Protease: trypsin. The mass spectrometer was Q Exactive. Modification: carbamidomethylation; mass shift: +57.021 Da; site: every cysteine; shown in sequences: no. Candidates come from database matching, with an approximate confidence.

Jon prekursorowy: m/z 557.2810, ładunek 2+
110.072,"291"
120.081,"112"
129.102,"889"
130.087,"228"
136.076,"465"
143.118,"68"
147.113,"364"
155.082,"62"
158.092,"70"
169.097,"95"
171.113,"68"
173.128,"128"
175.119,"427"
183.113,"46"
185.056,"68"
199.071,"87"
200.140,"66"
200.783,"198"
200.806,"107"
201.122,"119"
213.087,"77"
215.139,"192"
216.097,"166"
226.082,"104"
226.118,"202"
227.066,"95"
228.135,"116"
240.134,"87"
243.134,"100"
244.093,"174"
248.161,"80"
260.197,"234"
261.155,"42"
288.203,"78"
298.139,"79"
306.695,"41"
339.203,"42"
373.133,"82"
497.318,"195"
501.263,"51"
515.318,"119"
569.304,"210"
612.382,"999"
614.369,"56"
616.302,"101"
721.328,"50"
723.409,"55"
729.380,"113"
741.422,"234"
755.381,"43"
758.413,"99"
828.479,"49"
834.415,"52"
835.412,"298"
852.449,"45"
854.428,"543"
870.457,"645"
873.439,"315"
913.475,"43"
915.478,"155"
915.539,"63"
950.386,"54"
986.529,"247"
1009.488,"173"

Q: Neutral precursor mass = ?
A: (m/z − 1.00728) × 2 = 1112.547 Da.

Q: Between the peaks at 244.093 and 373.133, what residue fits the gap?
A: The difference is 129.040, which corresponds to glutamate (E), residue mass 129.043.

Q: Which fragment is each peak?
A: {"y1 +R": 175.119, "y2 +L": 288.203, "y5 +PQV": 612.382, "y5(2+)": 306.695, "y6 +E": 741.422, "b2 +NE": 244.093, "b3 +E": 373.133, "y1-NH3": 158.092, "y4-H2O": 497.318, "y6-H2O": 723.409, "y7-H2O": 852.449, "b2-H2O": 226.082, "b2-NH3": 227.066, "a2": 216.097}

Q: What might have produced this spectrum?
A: NEEEPQVLR, 0.99

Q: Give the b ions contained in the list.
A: b2 and b3.

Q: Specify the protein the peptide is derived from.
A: Prolyl endopeptidase (LOC411896, A0A7M7R5V3), residues 472 to 480.